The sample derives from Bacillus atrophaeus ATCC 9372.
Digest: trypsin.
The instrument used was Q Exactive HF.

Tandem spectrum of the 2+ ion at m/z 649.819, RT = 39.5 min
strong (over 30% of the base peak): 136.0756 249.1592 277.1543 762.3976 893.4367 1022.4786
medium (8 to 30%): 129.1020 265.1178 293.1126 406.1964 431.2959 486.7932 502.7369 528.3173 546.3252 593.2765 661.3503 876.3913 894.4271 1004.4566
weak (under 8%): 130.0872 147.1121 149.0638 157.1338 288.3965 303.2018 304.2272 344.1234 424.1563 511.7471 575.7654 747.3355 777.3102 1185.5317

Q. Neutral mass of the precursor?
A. 1297.623 Da, obtained as 2 × (m/z − 1.00728).

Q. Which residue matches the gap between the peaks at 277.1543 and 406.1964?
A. Peak-to-peak difference 129.0421; matches glutamate (E), residue mass 129.0426.

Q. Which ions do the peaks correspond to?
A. 147.1121 y1 | 303.2018 y3 | 431.2959 y4 | 546.3252 y5 | 661.3503 y6 | 762.3976 y7 | 893.4367 y8 | 1022.4786 y9 | 511.7471 y9^2 | 1185.5317 y10 | 593.2765 y10^2 | 277.1543 b2 | 406.1964 b3 | 129.1020 y1-H2O | 130.0872 y1-NH3 | 528.3173 y5-H2O | 502.7369 y9-H2O^2 | 249.1592 a2 | 265.1178 int(YE-CO) | 293.1126 int(YE) | 136.0756 imm(Y)

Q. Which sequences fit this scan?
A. LYEMTDDKGVK (very high)

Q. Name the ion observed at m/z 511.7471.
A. Ion: y9^2. m/z: 511.7471. Corresponds to the last 9 residues (EMTDDKGVK), charge 2+.